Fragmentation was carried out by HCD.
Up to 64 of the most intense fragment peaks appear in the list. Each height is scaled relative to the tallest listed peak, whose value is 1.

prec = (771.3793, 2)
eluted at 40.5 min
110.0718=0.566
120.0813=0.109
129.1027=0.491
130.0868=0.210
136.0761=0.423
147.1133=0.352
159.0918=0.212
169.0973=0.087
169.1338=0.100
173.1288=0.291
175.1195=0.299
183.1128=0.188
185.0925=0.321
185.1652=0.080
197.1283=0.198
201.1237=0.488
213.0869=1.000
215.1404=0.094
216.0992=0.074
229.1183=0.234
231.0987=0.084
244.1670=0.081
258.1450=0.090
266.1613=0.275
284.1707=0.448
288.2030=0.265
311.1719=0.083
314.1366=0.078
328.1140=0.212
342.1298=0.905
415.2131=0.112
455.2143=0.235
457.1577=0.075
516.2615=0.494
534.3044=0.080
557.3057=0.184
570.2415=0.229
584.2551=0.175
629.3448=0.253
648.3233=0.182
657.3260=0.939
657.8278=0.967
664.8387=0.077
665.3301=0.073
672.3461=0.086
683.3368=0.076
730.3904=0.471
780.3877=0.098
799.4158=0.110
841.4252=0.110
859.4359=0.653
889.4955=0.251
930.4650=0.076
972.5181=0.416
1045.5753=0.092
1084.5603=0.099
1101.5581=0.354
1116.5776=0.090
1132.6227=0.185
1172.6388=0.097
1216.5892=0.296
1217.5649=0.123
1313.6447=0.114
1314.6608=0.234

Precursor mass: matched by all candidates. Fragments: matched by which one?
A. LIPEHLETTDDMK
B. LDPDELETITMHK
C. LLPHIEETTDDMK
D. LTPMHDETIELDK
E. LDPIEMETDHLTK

Option B, LDPDELETITMHK. Count the b and y ions that match: 1 for A, 14 for B, 1 for C, 2 for D and 5 for E.

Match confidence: 99%
Fragment ions: {"147.1133": "y1 +K", "284.1707": "y2 +H", "415.2131": "y3 +M", "516.2615": "y4 +T", "629.3448": "y5 +I", "730.3904": "y6 +T", "859.4359": "y7 +E", "972.5181": "y8 +L", "1101.5581": "y9 +E", "1216.5892": "y10 +D", "1313.6447": "y11 +P", "657.3260": "y11(2+)", "229.1183": "b2 +LD", "570.2415": "b5 +PDE", "129.1027": "y1-H2O", "130.0868": "y1-NH3", "266.1613": "y2-H2O", "841.4252": "y7-H2O", "648.3233": "y11-H2O(2+)", "201.1237": "a2", "185.0925": "int. DP-CO", "197.1283": "int. TI-H2O", "213.0869": "int. DP", "215.1404": "int. TI", "231.0987": "int. ET", "328.1140": "int. DPD", "342.1298": "int. PDE", "455.2143": "int. PDEL", "457.1577": "int. DPDE", "584.2551": "int. PDELE", "110.0718": "imm H", "657.8278": "y11(2+)+i"}